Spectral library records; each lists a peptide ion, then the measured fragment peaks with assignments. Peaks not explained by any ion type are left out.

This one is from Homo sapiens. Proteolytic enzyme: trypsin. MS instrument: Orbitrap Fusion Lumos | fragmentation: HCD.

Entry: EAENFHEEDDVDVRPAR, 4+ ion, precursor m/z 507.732
299.693:1000 [y(5)^2+]|175.119:275 [y(1)]|479.896:198 [y(12)^3+]|406.741:160 [y(7)^2+]
183.077:156 [b(2)-H2O]|521.769:106 [y(9)^2+]|719.341:104 [y(12)^2+]|586.289:100 [y(10)^2+]
464.255:98 [y(8)^2+]|566.933:93 [y(14)^3+]|528.919:89 [y(13)^3+]|173.092:69 [a(2)]
201.087:64 [b(2)]
Match confidence: near certain

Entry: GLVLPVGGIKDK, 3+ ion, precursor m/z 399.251
143.118:1000 [a(2)]|617.362:698 [y(6)]|169.134:512 [internal PV-CO]|407.246:496 [y(8)^2+]
813.483:394 [y(8)]|716.431:350 [y(7)]|185.165:337 [internal LV-CO]|129.102:273 [y(1)-H2O]
171.113:230 [b(2)]|197.129:178 [internal PV]|270.181:108 [b(3)]|390.235:100 [y(3)]
262.140:90 [y(2)]|147.113:79 [y(1)]|213.160:78 [internal LV]|183.149:69 [internal LP-CO]
130.086:54 [y(1)-NH3]|424.256:52 [internal PVGGI]|311.172:51 [internal PVGG]|463.786:47 [y(9)^2+]
211.144:46 [internal LP]|299.208:38 [internal GIK]|795.473:34 [y(8)-H2O]|372.225:33 [y(3)-H2O]
254.150:28 [internal PVG]|552.352:24 [internal PVGGIK]|244.129:23 [y(2)-H2O]|698.417:21 [y(7)-H2O]
242.186:21 [a(3)]
Match confidence: near certain

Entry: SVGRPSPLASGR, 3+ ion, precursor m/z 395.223
499.281:1000 [y(10)^2+]|159.113:719 [a(2)]|129.102:587 [internal VG-CO]|390.210:475 [y(4)]
784.429:239 [y(8)]|175.119:186 [y(1)]|503.294:185 [y(5)]|187.107:164 [b(2)]
566.304:145 [b(6)-H2O]|319.172:121 [y(3)]|158.092:92 [y(1)-NH3]|600.345:91 [y(6)]
214.129:81 [y(2)-H2O]|548.814:80 [y(11)^2+]|497.283:62 [b(5)]|112.087:59 [imm. R-NH3]
215.113:55 [y(2)-NH3]|232.140:52 [y(2)]|398.213:48 [internal GRPS]|400.230:46 [b(4)]
302.145:40 [y(3)-NH3]|185.092:38 [internal PS]|167.081:35 [internal PS-H2O]|157.097:33 [internal VG]
226.119:32 [b(3)-H2O]
Match confidence: near certain

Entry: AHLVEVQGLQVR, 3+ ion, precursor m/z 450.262
572.352:1000 [y(5)]|175.119:708 [y(1)]|550.298:486 [b(5)]|322.187:425 [b(3)]
683.384:374 [y(6)-NH3]|209.103:319 [b(2)]|402.246:303 [y(3)]|421.255:220 [b(4)]
649.367:202 [b(6)]|700.410:200 [y(6)]|274.188:129 [y(2)]|515.331:126 [y(4)]
299.171:110 [internal QGL]|158.092:98 [y(1)-NH3]|385.220:92 [y(3)-NH3]
Match confidence: near certain